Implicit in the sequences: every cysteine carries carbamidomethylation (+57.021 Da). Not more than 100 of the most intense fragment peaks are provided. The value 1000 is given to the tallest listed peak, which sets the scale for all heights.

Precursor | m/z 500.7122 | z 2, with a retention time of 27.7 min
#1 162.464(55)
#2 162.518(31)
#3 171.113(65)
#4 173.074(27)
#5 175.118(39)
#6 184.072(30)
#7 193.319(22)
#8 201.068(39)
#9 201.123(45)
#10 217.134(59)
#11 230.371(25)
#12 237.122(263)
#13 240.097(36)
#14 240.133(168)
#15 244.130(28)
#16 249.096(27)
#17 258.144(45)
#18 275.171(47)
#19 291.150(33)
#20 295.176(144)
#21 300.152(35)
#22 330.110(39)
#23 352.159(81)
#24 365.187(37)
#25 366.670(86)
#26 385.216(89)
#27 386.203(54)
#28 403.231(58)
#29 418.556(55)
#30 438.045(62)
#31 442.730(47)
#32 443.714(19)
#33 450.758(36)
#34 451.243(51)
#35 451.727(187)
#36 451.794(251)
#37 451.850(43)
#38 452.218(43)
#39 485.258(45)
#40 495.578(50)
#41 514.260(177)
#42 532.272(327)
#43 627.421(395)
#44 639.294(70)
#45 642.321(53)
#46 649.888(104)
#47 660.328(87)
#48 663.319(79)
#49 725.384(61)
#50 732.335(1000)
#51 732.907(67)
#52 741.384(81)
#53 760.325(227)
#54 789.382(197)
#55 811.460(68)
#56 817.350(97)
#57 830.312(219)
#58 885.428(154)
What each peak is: y2 = 275.171, y3 = 403.231, y4 = 532.272, y5 = 663.319, y6 = 830.312, b2 = 171.113, y2-NH3 = 258.144, y3-H2O = 385.216, y3-NH3 = 386.203, y4-H2O = 514.260, y6-H3PO4 = 732.335, y6-H3PO4²⁺ = 366.670, b3-H3PO4 = 240.133, precursor-H3PO4²⁺ = 451.727
Best match: GLS[Phospho]MEQQK
Confidence: 99%
Could also be: n/a
Elemental formula: C37H66N11O17PS
Matched intensity: 43%
Measured neutral mass: 999.410 Da

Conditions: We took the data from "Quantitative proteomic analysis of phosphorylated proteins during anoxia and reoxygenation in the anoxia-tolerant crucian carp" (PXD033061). Sample origin: Carassius carassius. Recorded for this sample: material: brain; extract: phosphopeptides (TiO2 enrichment). Digest: trypsin. Measured on Q Exactive.